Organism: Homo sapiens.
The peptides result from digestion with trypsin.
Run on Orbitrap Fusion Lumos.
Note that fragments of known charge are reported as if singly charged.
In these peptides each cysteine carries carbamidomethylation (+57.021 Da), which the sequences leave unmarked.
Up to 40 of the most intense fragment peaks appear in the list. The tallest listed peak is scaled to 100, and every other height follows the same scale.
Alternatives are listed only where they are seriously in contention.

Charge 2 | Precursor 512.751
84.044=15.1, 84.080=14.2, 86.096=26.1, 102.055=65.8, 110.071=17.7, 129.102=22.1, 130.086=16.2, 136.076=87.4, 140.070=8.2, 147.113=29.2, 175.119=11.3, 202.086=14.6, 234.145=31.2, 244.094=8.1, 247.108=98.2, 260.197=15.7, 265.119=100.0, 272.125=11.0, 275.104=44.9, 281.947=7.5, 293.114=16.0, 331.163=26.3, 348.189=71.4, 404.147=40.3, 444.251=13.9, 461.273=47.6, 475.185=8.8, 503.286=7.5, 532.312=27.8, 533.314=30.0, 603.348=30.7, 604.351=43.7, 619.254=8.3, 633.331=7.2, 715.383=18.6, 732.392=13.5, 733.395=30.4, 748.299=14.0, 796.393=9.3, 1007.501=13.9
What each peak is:
imm(E-H2O)	84.044
imm(K-NH3)	84.080
imm(L/I)	86.096
a1	102.055
y1-H2O	129.102
y1-NH3	130.086
imm(Y)	136.076
y1	147.113
y2	234.145
a2	265.119
internal EAA	272.125
b2-H2O	275.104
b2	293.114
y3-NH3	331.163
y3	348.189
b3-H2O	404.147
y4-NH3	444.251
y4	461.273
b4-H2O	475.185
y5	532.312
y6	603.348
y7	732.392
Sequence: EYEAALNSK, 99%
PTMs: none
Chemical formula: C44H69N11O17
Theoretical neutral mass: 1023.4873 Da
Explained intensity: 68%
Bond coverage: 7 of 8
Order taken from the database: E1-Y2